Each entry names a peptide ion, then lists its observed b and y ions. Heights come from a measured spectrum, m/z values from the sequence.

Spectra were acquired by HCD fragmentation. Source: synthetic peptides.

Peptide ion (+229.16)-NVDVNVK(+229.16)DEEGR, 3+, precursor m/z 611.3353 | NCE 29
175.119	6	y1
232.140	34	y2
344.213	3	b1
361.183	12	y3
443.282	4	b2
481.759	1	y6++
490.226	27	y4
531.293	2	y7++
558.308	41	b3
588.315	3	y8++
605.253	1	y5
614.377	19	b7++
637.849	100	y9++
657.377	3	b4
671.890	72	b8++
695.362	7	y10++
736.411	30	b9++
744.896	8	y11++
771.420	4	b5
800.933	74	b10++
829.443	16	b11++
870.488	1	b6

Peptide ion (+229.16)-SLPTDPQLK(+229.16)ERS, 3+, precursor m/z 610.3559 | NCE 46
262.151	15	y2
317.202	100	b1
391.194	5	y3
430.286	77	b2
495.301	5	y6++
527.339	3	b3
543.827	93	y7++
628.387	11	b4
700.391	7	y10++
743.414	73	b5
748.451	5	y4
756.933	1	y11++
840.466	2	b6
861.536	8	y5
989.594	7	y6
1086.647	27	y7
1399.774	3	y10

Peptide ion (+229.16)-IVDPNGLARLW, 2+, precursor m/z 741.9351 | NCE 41
205.097	3	y1
318.181	2	y2
343.254	19	b1
442.323	8	b2
474.282	2	y3
545.319	2	y4
557.350	54	b3
583.348	3	b9++
654.402	2	b4
658.404	1	y5
715.425	9	y6
768.445	3	b5
825.467	12	b6
829.468	1	y7
926.521	100	y8
938.551	4	b7
1009.588	2	b8
1041.548	2	y9
1140.616	4	y10

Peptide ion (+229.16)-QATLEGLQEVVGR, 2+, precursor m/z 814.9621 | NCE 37
175.119	44	y1
232.140	19	y2
331.209	16	y3
358.229	100	b1
429.266	44	b2
430.277	47	y4
530.314	50	b3
559.320	9	y5
600.833	6	y11++
643.398	31	b4
687.378	9	y6
772.440	47	b5
800.462	6	y7
829.462	72	b6
857.484	66	y8
942.546	38	b7
986.527	25	y9
1070.604	16	b8
1099.611	22	y10
1199.647	25	b9
1200.658	44	y11
1271.695	53	y12
1298.715	6	b10

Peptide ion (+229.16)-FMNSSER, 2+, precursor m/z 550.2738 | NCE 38
175.119	100	y1
304.162	5	y2
377.239	21	b1
391.194	5	y3
478.226	6	y4
508.279	19	b2
592.269	6	y5
622.322	24	b3
709.354	17	b4
723.309	13	y6
796.386	18	b5
925.429	20	b6

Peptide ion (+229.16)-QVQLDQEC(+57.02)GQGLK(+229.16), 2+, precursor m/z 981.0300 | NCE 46
358.229	100	b1
376.276	24	y1
457.297	35	b2
489.360	6	y2
546.381	12	y3
585.356	29	b3
674.440	2	y4
698.440	5	b4
731.461	4	y5
813.467	15	b5
891.492	3	y6
941.525	3	b6
1070.568	1	b7

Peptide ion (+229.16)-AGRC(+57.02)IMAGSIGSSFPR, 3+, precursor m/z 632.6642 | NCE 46
120.081	100	imm F
175.119	55	y1
210.124	3	y3++
257.669	28	b3++
272.172	41	y2
297.156	1	y5++
301.207	16	b1
337.684	17	b4++
358.229	14	b2
394.226	7	b5++
419.240	9	y3
459.746	11	b6++
495.265	8	b7++
506.272	9	y4
514.330	14	b3
523.775	17	b8++
567.292	43	b9++
593.304	7	y5
623.833	6	b10++
650.326	30	y6
652.344	21	b11++
674.361	1	b4
695.860	5	b12++
763.410	7	y7
787.445	2	b5
850.442	5	y8
861.437	1	b15++
907.463	13	y9
918.485	2	b6
978.500	13	y10
989.522	2	b7
1046.544	2	b8
1109.541	7	y11
1133.576	3	b9
1222.625	2	y12

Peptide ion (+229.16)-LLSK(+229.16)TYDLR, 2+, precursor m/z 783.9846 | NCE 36
175.119	17	y1
288.203	100	y2
343.254	12	b1
403.230	2	y3
450.818	1	b4++
456.338	5	b2
501.342	2	b5++
543.370	2	b3
640.387	16	b7++
667.341	2	y5
696.929	3	b8++
900.628	2	b4
1001.676	2	b5
1024.599	1	y6
1111.631	5	y7
1164.739	3	b6
1224.715	7	y8
1279.766	54	b7
1392.850	6	b8